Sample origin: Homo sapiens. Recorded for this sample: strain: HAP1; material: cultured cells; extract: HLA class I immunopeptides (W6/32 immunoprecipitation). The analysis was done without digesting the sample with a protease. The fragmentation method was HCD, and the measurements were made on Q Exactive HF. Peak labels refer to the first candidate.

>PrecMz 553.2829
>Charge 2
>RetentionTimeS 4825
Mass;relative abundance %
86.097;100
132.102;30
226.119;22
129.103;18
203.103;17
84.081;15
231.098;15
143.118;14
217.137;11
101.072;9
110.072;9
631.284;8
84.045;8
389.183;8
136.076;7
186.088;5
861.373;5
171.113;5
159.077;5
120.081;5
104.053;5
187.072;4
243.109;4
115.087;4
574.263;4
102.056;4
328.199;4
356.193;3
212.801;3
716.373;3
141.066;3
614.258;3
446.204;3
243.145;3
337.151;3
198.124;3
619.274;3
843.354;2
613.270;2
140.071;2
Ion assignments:
132.102  y1+
231.098  b2+
619.274  b5+
861.373  b8+
843.354  b8-H2O+
203.103  a2+
143.118  internal GI-CO
171.113  internal GI
186.088  internal GQ
198.124  internal PQ-CO
226.119  internal PQ
243.109  internal GQG
356.193  internal GQGI
389.183  internal PQY
446.204  internal PQYG
574.263  internal PQYGQ
631.284  internal PQYGQG
84.045  Imm-E-H2O
86.097  Imm-L/I
101.072  Imm-Q
102.056  Imm-E
136.076  Imm-Y
ID: TEPQYGQGIL, probability 90%
Modified residues: none
Theoretical neutral mass: 1104.5451 Da
Mass error: +5.5 ppm
Intensity explained: 73%
Cleavages seen: 4 of 9
Protein match: Fatty acid synthase (FASN, P49327)
Protein positions: 1363-1372
Species: Homo sapiens
Precursor neutral mass: 1104.551 Da
Order not fixed by the main ion series: T1-E2, P3-Y5, G6-G8